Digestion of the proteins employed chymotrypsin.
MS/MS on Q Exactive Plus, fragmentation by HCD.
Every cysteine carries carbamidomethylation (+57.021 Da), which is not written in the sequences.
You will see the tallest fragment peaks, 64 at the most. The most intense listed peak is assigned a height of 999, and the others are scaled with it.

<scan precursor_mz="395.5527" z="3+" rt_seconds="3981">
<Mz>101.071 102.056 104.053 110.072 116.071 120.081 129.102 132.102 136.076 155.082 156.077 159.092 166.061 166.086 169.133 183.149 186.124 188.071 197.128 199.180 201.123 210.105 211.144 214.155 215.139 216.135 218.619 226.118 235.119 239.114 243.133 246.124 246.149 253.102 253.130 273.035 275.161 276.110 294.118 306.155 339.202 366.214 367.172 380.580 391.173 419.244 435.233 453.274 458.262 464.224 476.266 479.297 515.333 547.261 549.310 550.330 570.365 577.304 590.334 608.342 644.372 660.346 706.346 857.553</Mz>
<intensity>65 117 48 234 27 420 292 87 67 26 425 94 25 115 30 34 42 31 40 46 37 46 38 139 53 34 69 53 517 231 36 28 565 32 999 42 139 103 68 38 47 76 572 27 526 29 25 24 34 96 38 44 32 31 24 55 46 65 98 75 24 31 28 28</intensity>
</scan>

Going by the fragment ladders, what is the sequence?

A neutral mass of 1183.636 Da follows from the precursor at m/z 395.5527 with charge 3+.

In the y series, reading runs from the C-terminus and begins at water plus a proton (19.018):
y1 156.077: +137.059 = H
y2 253.130: +97.053 = P
y3 366.214: +113.084 = L/I
y4 479.297: +113.083 = L/I
y5 608.342: +129.045 = E
The whole peptide (MH+) lies 576.30 above the last y ion, matching an unread stretch

b ladder, read from the N-terminal end, beginning with a proton (1.007):
b2 239.114: +238.107 = possibly H + T
b3 367.172: +128.058 = Q
b4 464.224: +97.052 = P
b5 577.304: +113.080 = L/I
b6 706.346: +129.042 = E

Putting the steps together: <238.107>QPLELLPH. This is not a full sequence. Any L could be I.

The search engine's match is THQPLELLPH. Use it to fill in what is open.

TH accounts for the 238.107 gap (calc. 238.107).
Total: 1183.635 Da calculated, 1183.636 Da from the precursor.

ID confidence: 99%
Labelled peaks: imm(Q) 101.071 | imm(E) 102.056 | imm(H) 110.072 | y1 156.077 | y2-H2O 235.119 | b2 239.114 | y2 253.130 | internal QPL 339.202 | y3 366.214 | b3 367.172 | internal PLEL 453.274 | b4 464.224 | y4 479.297 | b5 577.304 | y5-H2O 590.334 | y5 608.342 | b6 706.346